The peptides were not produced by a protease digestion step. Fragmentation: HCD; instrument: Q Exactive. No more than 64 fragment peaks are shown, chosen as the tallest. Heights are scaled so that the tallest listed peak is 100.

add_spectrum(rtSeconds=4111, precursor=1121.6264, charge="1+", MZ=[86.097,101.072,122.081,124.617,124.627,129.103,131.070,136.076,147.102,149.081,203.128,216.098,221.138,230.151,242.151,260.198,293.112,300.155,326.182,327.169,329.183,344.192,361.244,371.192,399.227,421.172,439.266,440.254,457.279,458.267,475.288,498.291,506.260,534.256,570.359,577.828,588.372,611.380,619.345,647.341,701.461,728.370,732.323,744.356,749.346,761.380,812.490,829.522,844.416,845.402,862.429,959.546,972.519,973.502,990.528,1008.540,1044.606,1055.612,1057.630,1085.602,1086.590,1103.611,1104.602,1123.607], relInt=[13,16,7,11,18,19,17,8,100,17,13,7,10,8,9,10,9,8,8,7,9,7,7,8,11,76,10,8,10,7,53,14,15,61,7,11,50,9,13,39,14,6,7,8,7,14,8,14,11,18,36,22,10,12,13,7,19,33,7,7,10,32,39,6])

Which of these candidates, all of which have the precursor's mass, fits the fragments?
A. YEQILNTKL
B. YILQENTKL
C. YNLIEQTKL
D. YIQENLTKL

YEQILNTKL, candidate A. Ion matches (b and y): 13 for A, 7 for B, 5 for C and 7 for D.

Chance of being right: 0.99
Peak labels: 86.097 imm L/I | 101.072 imm Q | 136.076 imm Y | 216.098 internal NT | 230.151 internal TK | 242.151 internal QI | 260.198 y2 | 293.112 b2 | 326.182 internal NTK-H2O | 329.183 internal LNT | 344.192 internal NTK | 361.244 y3 | 371.192 internal EQI | 421.172 b3 | 457.279 y4-H2O | 458.267 y4-NH3 | 475.288 y4 | 506.260 a4 | 534.256 b4 | 570.359 y5-H2O | 588.372 y5 | 619.345 a5 | 647.341 b5 | 701.461 y6 | 744.356 b6-NH3 | 761.380 b6 | 812.490 y7-NH3 | 829.522 y7 | 844.416 b7-H2O | 845.402 b7-NH3 | 862.429 b7 | 972.519 b8-H2O | 973.502 b8-NH3 | 990.528 b8 | 1103.611 precursor-H2O | 1104.602 precursor-NH3